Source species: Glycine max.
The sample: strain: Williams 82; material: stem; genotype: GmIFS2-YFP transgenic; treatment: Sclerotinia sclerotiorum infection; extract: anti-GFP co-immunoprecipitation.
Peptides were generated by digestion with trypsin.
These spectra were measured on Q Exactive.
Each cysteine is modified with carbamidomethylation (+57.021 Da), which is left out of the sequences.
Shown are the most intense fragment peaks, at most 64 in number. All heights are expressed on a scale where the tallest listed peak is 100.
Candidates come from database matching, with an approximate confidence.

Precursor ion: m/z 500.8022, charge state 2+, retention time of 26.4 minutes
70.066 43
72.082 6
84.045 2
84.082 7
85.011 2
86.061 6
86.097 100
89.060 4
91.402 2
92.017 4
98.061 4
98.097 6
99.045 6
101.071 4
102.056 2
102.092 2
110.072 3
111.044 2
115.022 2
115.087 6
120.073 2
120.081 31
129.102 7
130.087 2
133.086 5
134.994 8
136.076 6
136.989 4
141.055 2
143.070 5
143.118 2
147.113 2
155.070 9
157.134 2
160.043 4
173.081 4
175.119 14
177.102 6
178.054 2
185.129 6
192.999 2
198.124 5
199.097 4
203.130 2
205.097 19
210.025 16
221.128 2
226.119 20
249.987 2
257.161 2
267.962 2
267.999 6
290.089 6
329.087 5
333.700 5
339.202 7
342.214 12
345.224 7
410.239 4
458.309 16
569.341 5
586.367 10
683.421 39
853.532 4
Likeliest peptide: FGLPQIAVR [0.99]
Elemental formula: C47H77N13O11 | Monoisotopic mass: 999.5866 Da | Error: +3.3 ppm | Intensity explained: 68% | Cleavages seen: 7 of 8 | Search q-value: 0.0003 | From protein: phosphoenolpyruvate carboxylase (PEPC17, I1LCU6) | Residues: 774-782 | Measured neutral mass: 999.590 Da
Peak assignments: y1 = 175.119, y3 = 345.224, y4 = 458.309, y5 = 586.367, y6 = 683.421, y6^2 = 342.214, y8 = 853.532, b2 = 205.097, y2-NH3 = 257.161, y5-NH3 = 569.341, y6-NH3^2 = 333.700, a2 = 177.102, int(IA-CO) = 157.134, int(IA) = 185.129, int(PQ-CO) = 198.124, int(PQ) = 226.119, int(LPQ) = 339.202, int(PQIA) = 410.239, P immonium = 70.066, V immonium = 72.082, Q-NH3 immonium = 84.045, L/I immonium = 86.097, Q immonium = 101.071, F immonium = 120.081